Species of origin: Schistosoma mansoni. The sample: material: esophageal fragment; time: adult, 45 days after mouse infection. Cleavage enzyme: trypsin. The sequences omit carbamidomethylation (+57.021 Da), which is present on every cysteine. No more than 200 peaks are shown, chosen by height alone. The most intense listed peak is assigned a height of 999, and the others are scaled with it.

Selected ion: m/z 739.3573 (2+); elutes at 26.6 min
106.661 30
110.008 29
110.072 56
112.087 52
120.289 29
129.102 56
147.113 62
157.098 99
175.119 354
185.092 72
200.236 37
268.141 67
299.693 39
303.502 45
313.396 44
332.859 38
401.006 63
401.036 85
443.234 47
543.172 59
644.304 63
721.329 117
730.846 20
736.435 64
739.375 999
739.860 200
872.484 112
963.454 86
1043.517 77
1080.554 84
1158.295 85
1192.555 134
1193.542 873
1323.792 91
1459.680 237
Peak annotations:
y1 175.119
y6 721.329
y8 963.454
y10 1193.542
b5 644.304
b9 1043.517
b2-NH3 268.141
parent-NH3^2 730.846
Imm-R-NH3 112.087
Match: QRTEELSAQMER - 0.99
Modified residues: none | Chemical formula: C58H100N20O23S | Bonds covered: 6 of 11 | Residues whose order the peaks leave open: Q1-R2, T3-E4, S7-Q9, M10-E11